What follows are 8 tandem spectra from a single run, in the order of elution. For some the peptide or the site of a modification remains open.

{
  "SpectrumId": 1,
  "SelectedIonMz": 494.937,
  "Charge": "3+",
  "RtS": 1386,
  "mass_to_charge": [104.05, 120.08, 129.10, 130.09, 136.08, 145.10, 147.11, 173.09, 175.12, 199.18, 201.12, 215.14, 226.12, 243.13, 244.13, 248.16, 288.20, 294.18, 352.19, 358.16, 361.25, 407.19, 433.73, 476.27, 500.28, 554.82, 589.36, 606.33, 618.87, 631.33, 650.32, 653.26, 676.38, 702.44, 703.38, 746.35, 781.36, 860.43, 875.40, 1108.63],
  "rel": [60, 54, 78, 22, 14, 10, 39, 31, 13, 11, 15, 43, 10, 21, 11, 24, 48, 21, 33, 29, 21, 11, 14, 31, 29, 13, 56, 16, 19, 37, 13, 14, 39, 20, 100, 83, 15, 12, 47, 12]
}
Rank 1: MDKYDKIIDLTK [99%]
Bond coverage: 10 of 11
Protein match: Glycine--tRNA ligase (glyS, Q6M0Q7)
Assignments: 104.05 = Imm-M, 129.10 = y1-18, 130.09 = y1-17, 136.08 = Imm-Y, 147.11 = y1, 248.16 = y2, 361.25 = y3, 407.19 = internal DKY, 476.27 = y4, 554.82 = y9^2, 589.36 = y5, 618.87 = y10^2, 653.26 = b5, 676.38 = y11^2, 702.44 = y6, 781.36 = b6, 1108.63 = y9

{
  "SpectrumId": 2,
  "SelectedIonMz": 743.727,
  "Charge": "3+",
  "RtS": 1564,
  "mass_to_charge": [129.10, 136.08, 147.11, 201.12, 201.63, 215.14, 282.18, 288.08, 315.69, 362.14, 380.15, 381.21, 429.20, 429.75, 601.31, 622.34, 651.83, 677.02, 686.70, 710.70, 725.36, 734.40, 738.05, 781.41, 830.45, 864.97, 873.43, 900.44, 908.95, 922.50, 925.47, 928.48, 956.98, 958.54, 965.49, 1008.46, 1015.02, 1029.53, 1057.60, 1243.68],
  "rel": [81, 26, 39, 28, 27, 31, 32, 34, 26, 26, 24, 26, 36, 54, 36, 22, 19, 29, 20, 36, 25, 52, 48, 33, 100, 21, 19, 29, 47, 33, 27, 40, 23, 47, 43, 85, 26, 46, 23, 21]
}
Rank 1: VTVLAESAERAEDIDIDRAR [90%]
Bond coverage: 8 of 19
Protein match: ATP synthase epsilon chain (atpC, Q72E05)
Assignments: 201.12 = b2, 201.63 = y3^2, 282.18 = b3-18, 315.69 = y5^2, 429.20 = internal AEDI, 429.75 = y7^2, 677.02 = y18^3, 710.70 = y19^3, 738.05 = precursor-17^3, 873.43 = y15^2, 900.44 = y16-17^2, 908.95 = y16^2, 956.98 = y17-17^2, 965.49 = y17^2, 1015.02 = y18^2

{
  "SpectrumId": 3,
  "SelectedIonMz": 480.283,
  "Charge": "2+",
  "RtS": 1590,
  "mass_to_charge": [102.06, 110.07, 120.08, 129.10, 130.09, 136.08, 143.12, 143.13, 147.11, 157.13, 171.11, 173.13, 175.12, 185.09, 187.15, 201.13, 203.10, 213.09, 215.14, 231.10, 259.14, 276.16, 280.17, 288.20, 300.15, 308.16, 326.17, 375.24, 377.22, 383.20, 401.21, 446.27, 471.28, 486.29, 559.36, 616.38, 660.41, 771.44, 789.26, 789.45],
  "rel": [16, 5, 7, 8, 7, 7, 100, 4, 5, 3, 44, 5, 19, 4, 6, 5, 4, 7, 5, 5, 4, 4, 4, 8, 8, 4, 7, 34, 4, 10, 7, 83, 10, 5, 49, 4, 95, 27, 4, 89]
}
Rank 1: GLETLASIR [99%]
Bond coverage: 7 of 8
Protein match: Ech hydrogenase, subunit EchE, putative (DVU_0430, Q72EY8)
Assignments: 102.06 = Imm-E, 143.12 = a2, 171.11 = b2, 173.13 = internal SI-28, 175.12 = y1, 187.15 = internal TL-28, 201.13 = internal SI, 203.10 = internal ET-28, 213.09 = internal ET-18, 215.14 = internal TL, 231.10 = internal ET, 288.20 = y2, 300.15 = b3, 375.24 = y3, 383.20 = b4-18, 401.21 = b4, 446.27 = y4, 471.28 = precursor-18^2, 559.36 = y5, 660.41 = y6, 771.44 = y7-18, 789.45 = y7

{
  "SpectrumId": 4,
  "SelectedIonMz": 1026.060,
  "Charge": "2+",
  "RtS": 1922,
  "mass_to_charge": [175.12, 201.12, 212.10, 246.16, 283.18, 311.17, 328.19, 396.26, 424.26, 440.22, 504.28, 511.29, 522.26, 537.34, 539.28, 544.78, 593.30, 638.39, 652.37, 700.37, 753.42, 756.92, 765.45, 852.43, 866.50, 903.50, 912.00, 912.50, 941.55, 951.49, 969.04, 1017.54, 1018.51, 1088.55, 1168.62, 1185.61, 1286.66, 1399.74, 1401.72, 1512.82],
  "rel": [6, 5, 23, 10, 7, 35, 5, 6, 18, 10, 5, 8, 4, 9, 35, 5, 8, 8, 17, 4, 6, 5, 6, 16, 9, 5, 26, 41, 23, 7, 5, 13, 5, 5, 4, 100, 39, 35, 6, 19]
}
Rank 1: DLPNVILTPHVGSYAVEAR [99%]
Bond coverage: 11 of 18
Protein match: D-isomer specific 2-hydroxyacid dehydrogenase family protein (DVU_0339, Q72F75)
Assignments: 175.12 = y1, 201.12 = a2, 212.10 = internal PN, 246.16 = y2, 311.17 = internal PNV, 424.26 = internal LPNV, 440.22 = b4, 511.29 = a5, 522.26 = b5-17, 537.34 = internal PNVIL, 539.28 = b5, 544.78 = y10^2, 593.30 = y11^2, 638.39 = internal PNVILT, 652.37 = b6, 700.37 = y13^2, 756.92 = y14^2, 765.45 = b7, 852.43 = y8, 866.50 = b8, 912.00 = y17^2, 912.50 = y17^2 iso1, 951.49 = y9, 1017.54 = precursor-17^2, 1088.55 = y10, 1185.61 = y11, 1286.66 = y12, 1399.74 = y13, 1512.82 = y14

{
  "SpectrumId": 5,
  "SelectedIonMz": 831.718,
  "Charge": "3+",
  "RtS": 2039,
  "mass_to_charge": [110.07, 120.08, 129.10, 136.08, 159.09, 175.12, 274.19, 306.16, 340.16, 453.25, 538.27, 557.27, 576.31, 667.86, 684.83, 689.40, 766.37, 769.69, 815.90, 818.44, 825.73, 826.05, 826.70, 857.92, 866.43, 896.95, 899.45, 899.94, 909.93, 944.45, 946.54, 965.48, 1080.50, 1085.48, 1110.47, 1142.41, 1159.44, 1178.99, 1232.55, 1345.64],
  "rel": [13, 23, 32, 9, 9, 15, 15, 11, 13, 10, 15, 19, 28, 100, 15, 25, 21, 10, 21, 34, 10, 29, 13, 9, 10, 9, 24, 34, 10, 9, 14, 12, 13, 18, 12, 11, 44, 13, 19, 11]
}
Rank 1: WFDDHDDLDPSGFKELSGGLSR [90%]
Bond coverage: 10 of 21
Protein match: Selenocysteine-specific elongation factor (selB, Q72ER9)
Assignments: 110.07 = Imm-H, 120.08 = Imm-F, 159.09 = Imm-W, 175.12 = y1, 306.16 = a2, 576.31 = y6, 667.86 = y13^2, 689.40 = y7, 769.69 = y21^3, 818.44 = y8, 825.73 = precursor-18^3, 826.05 = precursor-17^3, 896.95 = y17^2, 946.54 = y9, 965.48 = y18^2, 1080.50 = y20^2, 1159.44 = b9

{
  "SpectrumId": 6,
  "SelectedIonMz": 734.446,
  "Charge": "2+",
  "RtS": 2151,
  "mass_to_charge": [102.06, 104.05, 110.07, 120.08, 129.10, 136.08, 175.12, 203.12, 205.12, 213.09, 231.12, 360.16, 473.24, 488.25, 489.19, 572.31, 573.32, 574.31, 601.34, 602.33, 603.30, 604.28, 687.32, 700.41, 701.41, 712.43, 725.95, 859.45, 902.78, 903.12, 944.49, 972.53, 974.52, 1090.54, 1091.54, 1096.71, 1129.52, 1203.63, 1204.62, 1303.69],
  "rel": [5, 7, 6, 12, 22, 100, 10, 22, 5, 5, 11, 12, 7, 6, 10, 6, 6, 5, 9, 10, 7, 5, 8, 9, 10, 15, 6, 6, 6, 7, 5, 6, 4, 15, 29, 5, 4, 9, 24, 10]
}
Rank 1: TNRLNLLQALVGR [60%]
Assignments: 175.12 = y1

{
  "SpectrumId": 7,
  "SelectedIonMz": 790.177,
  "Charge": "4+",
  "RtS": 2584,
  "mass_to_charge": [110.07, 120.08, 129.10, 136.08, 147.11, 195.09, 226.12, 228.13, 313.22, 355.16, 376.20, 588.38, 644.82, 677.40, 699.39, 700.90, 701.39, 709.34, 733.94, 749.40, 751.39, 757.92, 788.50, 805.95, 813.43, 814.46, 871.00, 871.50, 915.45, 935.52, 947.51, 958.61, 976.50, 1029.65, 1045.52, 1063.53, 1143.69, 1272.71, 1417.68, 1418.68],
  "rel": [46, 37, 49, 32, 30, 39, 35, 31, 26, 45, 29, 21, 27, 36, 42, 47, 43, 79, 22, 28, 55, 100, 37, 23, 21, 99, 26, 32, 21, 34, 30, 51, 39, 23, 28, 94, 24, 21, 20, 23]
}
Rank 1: LGGIYTHAYSPQEILNGAENAGLSIKEALK [99%]
Bond coverage: 16 of 29
Protein match: 5-amino-6-(D-ribitylamino)uracil--L-tyrosine 4-hydroxyphenyl transferase 2 (cofH2, Q6M160)
Assignments: 110.07 = Imm-H, 129.10 = y1-18, 136.08 = Imm-Y, 147.11 = y1, 226.12 = internal PQ, 228.13 = b3, 313.22 = y3-18, 355.16 = internal PQE, 588.38 = y5, 644.82 = b12^2, 700.90 = y14^2, 709.34 = b13^2, 749.40 = y15-17^2, 757.92 = y15^2, 788.50 = y7, 805.95 = y16-17^2, 813.43 = b8, 814.46 = y16^2, 871.00 = y17^2, 871.50 = y17^2 iso1, 935.52 = y18^2, 958.61 = y9, 976.50 = b9, 1029.65 = y10, 1045.52 = b10-18, 1063.53 = b10, 1143.69 = y11, 1272.71 = y12, 1417.68 = b13, 1418.68 = b13 iso1

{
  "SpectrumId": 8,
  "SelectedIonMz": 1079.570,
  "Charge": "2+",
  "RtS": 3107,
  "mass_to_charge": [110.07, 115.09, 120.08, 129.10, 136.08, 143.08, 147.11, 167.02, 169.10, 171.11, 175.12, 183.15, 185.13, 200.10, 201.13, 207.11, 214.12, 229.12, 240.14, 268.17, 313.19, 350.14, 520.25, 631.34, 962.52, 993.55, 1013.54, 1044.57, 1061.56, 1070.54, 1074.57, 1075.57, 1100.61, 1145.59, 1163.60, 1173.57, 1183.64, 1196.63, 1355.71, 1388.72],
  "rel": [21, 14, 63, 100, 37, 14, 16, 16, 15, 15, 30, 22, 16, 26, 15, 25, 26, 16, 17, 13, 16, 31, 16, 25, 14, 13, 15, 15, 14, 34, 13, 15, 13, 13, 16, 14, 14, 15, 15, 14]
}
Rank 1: SFDVALDYFDKILGNEIAK [90%]
Bond coverage: 5 of 18
Protein match: Uncharacterized protein (MMP0432, Q6M040)
Assignments: 120.08 = Imm-F, 129.10 = y1-18, 136.08 = Imm-Y, 147.11 = y1, 201.13 = y2-17, 207.11 = a2, 350.14 = b3, 520.25 = b5, 631.34 = y6, 962.52 = y17^2, 1070.54 = precursor-18^2

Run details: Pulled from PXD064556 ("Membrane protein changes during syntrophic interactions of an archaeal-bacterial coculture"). The study covers Nitratidesulfovibrio vulgaris str. Hildenborough and Methanococcus maripaludis S2. Digestion: trypsin. Instrument: Orbitrap Exploris 480; fragmentation: HCD.